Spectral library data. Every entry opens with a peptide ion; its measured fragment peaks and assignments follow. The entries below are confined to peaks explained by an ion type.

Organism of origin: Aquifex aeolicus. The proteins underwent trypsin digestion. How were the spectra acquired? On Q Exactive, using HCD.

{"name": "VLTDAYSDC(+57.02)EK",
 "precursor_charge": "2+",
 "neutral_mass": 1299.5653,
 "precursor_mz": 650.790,
 "peaks": [
  {"mz": 185.165, "height": 86, "ann": "a2"},
  {"mz": 213.160, "height": 49, "ann": "b2"},
  {"mz": 215.139, "height": 10, "ann": "internal-LT"},
  {"mz": 217.083, "height": 8, "ann": "internal-TD"},
  {"mz": 251.105, "height": 7, "ann": "internal-YS"},
  {"mz": 276.157, "height": 8, "ann": "y2"},
  {"mz": 436.187, "height": 24, "ann": "y3"},
  {"mz": 638.248, "height": 41, "ann": "y5"},
  {"mz": 641.794, "height": 8, "ann": "parent-H2O^2"},
  {"mz": 642.287, "height": 7, "ann": "parent-NH3^2"},
  {"mz": 801.301, "height": 34, "ann": "y6"},
  {"mz": 872.345, "height": 48, "ann": "y7"},
  {"mz": 987.382, "height": 39, "ann": "y8"},
  {"mz": 1088.417, "height": 100, "ann": "y9"},
  {"mz": 1201.512, "height": 11, "ann": "y10"}
]}
Probability correct: 99%